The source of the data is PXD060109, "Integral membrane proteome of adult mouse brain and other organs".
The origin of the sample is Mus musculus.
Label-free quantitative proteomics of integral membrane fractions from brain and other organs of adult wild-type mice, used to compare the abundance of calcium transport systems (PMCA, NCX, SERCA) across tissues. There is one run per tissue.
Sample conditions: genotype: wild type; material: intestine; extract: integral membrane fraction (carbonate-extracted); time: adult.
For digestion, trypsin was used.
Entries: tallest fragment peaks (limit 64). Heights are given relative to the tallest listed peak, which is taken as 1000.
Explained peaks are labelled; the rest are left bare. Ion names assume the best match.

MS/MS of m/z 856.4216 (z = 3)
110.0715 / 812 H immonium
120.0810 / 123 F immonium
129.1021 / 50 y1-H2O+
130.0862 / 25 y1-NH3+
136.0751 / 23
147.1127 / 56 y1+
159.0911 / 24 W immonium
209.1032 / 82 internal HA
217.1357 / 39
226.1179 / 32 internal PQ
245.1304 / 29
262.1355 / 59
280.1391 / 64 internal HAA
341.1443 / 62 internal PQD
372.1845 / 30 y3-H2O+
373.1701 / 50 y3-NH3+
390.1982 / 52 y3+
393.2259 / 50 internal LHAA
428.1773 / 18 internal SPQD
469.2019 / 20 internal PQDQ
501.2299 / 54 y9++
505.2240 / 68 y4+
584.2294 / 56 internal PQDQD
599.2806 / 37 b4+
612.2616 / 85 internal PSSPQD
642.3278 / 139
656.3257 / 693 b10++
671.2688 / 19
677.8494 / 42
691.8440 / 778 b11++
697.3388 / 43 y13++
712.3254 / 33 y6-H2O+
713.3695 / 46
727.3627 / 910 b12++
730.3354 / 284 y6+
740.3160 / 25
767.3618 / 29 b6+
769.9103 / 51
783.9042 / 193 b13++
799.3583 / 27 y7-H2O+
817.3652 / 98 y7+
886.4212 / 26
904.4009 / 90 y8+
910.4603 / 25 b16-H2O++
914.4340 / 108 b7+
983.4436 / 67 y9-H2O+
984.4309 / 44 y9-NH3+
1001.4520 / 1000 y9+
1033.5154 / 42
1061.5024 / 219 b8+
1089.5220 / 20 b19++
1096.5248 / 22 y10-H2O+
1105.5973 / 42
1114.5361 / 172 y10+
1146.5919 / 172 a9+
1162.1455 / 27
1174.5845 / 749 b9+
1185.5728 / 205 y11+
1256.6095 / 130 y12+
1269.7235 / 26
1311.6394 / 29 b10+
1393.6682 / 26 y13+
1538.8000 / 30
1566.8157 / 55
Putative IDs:
#1 C[Pyro-carbamidomethyl]LWRPAFFLHAALPSSPQDQDK (leaning, 70%)
Observed mass: 2566.243 Da